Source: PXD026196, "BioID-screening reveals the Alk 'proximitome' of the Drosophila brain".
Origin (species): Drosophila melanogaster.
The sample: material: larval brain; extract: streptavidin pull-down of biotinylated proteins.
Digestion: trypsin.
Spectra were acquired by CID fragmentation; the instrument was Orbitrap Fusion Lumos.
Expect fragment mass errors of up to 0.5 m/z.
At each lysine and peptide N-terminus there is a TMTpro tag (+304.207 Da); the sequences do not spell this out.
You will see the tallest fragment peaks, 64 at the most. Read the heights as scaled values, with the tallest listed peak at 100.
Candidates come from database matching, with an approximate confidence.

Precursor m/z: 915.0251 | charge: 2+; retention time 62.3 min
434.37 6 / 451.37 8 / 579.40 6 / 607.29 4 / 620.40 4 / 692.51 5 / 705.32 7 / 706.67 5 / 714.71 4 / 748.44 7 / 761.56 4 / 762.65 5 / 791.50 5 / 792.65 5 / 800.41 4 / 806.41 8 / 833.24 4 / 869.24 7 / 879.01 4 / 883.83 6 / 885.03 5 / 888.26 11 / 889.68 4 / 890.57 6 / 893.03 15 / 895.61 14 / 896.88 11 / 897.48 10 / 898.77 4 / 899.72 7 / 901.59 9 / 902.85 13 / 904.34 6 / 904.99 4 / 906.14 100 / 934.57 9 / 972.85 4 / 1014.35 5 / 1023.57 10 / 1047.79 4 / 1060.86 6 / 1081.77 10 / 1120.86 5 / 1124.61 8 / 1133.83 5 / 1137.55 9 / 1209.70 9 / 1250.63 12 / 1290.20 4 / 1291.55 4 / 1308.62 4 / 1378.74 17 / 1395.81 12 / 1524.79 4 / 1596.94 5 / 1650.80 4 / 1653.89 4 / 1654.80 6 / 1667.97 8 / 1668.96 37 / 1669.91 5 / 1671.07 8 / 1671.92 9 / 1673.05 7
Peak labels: y1 (451.37); y2 (579.40); y3 (692.51); y4 (806.41); y5 (934.57); y6 (1081.77); y7 (1209.70); y9 (1395.81); b3 (620.40); b4 (748.44); b5 (895.61); b6 (1023.57); b7 (1137.55); b8 (1250.63); b9 (1378.74); precursor-H2O 2+ (906.14)
Call: ESVQFQNLQK, 0.99
PTMs: only the fixed ones | Molecular formula: C69[13C]14H135N17[15N]4O24 | Error: +0.9 ppm | Bond coverage: 8 of 9 | Protein match: Terribly reduced optic lobes, isoform BD (trol, A0ACD4DAU3) | Position in protein: 244-253 | Observed mass: 1828.036 Da